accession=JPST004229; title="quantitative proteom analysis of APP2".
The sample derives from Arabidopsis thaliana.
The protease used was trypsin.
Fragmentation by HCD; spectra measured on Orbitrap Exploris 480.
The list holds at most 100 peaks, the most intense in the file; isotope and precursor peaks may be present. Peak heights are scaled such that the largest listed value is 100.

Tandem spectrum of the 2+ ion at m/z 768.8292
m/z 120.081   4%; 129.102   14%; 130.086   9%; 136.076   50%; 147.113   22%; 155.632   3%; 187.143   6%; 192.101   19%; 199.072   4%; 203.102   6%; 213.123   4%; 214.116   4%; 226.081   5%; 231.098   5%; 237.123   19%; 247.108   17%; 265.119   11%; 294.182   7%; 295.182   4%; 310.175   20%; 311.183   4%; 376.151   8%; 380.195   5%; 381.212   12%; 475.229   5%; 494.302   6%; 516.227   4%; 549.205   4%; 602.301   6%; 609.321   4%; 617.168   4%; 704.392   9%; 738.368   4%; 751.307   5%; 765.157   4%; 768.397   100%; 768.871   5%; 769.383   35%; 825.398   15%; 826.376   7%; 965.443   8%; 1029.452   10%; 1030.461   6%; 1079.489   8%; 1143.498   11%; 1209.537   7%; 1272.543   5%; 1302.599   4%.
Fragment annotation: [(129.102, "y1-H2O"), (130.086, "y1-NH3"), (136.076, "immonium Y"), (147.113, "y1"), (203.102, "internal TE-CO"), (231.098, "internal TE"), (237.123, "a2"), (247.108, "b2-H2O"), (265.119, "b2"), (310.175, "y2"), (376.151, "b3-H2O"), (381.212, "y3"), (494.302, "y4"), (609.321, "y5"), (738.368, "y6"), (825.398, "y7"), (1029.452, "y9"), (1030.461, "y9 isotope"), (1143.498, "y10"), (1272.543, "y11")]
Peptide call: YTENGM(+15.99)SEDLAYK (prob. 99%)
Modifications: oxidation on M6
Molecular formula: C65H97N15O26S
Calculated monoisotopic mass: 1535.6450 Da
Error: -0.7 ppm
Matched intensity: 47%
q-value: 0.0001
From protein: Ketol-acid reductoisomerase, chloroplastic (At3g58610, Q05758)
Position in protein: 332-344
Precursor neutral mass: 1535.644 Da
Order taken from the database: Y1-T2, G5-M6